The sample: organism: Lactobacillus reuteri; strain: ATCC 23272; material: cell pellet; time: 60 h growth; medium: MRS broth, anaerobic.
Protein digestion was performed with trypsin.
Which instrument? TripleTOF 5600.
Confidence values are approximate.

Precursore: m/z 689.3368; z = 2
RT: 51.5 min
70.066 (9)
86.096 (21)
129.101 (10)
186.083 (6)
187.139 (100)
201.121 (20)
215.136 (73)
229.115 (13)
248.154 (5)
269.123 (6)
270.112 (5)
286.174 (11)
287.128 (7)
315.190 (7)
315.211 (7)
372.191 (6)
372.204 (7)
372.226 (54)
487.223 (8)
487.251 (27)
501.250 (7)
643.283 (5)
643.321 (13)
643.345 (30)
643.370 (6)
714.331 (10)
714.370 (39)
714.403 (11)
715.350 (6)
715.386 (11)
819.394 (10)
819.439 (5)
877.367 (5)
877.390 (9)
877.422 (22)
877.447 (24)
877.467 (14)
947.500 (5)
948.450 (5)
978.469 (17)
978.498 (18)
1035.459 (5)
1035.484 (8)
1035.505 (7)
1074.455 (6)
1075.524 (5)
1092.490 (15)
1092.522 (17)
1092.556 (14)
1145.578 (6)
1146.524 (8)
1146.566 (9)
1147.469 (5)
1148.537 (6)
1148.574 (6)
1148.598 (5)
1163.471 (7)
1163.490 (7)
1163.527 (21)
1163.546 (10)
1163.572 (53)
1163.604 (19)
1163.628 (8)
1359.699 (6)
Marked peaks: 315.211 -> y3+ +PAK, 372.226 -> y4+ +G, 487.251 -> y5+ +D, 643.345 -> y7+ +GV, 714.370 -> y8+ +A, 877.447 -> y9+ +Y, 978.498 -> y10+ +T, 1092.522 -> y11+ +N, 1163.572 -> y12+ +A, 215.136 -> b2+ +TI, 286.174 -> b3+ +A, 501.250 -> b5+ +NT, 129.101 -> y1-H2O+, 201.121 -> y2-NH3+, 1075.524 -> y11-NH3+, 1145.578 -> y12-H2O+, 1146.524 -> y12-NH3+, 187.139 -> a2+, 270.112 -> DGP internal, 70.066 -> imm P, 86.096 -> imm L/I, 1146.566 -> y12-H2O+ M+1
Putative peptide: TIANTYAGVDGPAK (prob. 0.99)
Modified residues: none
Calculated mass: 1376.6936 Da
Error: -25.1 ppm
Explained intensity: 60%
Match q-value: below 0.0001
Protein: Phosphoglucomutase (Lreu_0380, A5VIH5)
Protein's organism: Limosilactobacillus reuteri
Order taken from the database: T1-I2, G8-V9, P12-K14